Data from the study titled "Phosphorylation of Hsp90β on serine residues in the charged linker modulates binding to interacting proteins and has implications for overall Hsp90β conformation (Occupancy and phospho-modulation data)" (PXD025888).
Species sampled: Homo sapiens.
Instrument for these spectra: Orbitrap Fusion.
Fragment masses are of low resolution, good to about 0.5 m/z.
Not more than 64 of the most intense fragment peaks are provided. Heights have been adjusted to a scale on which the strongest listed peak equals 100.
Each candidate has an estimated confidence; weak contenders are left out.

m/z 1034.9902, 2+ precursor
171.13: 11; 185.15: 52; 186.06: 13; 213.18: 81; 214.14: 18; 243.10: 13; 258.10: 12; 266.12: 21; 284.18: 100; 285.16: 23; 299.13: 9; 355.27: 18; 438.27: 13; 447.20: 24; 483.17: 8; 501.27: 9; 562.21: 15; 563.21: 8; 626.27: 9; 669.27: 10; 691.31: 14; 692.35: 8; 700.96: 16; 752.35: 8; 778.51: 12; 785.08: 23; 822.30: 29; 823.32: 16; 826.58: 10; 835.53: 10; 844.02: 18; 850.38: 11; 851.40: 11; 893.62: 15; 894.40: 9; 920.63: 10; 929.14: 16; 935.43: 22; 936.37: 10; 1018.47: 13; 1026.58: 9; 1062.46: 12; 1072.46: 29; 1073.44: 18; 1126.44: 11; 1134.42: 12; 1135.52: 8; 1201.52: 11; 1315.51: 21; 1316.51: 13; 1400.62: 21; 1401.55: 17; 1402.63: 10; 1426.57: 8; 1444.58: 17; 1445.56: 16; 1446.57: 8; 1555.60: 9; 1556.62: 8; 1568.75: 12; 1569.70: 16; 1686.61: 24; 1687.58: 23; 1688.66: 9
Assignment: VLAVNQENEHLMEDYEK[+8.0142]
How sure: 0.99
Formula: C82[13C]6H137N21[15N]2O32S
Calculated monoisotopic mass: 2067.9663 Da
Bond coverage: 11 of 16
Taxon: Homo sapiens
Measured neutral mass: 2067.966 Da
Stretches of unproven order: V1-L2, A3-V4, N5-Q6, Y15-K17
Peak annotations: 185.15 a2, 213.18 b2, 266.12 b3-H2O or y2-H2O, 284.18 y2 or b3, 355.27 a4, 447.20 y3, 562.21 y4, 691.31 y5, 692.35 y5 isotope, 822.30 y6, 823.32 y6 isotope, 844.02 y13 2+, 850.38 b8-H2O, 851.40 b8-NH3, 893.62 y14 2+ or b15 2+, 929.14 y15 2+, 935.43 y7, 936.37 y7 isotope, 1072.46 y8, 1073.44 y8 isotope, 1134.42 b10, 1135.52 b10 isotope, 1201.52 y9, 1315.51 y10, 1316.51 y10 isotope, 1426.57 y11-H2O, 1444.58 y11, 1445.56 y11 isotope, 1555.60 y12-NH3, 1556.62 y12-NH3 isotope, 1686.61 y13, 1687.58 y13 isotope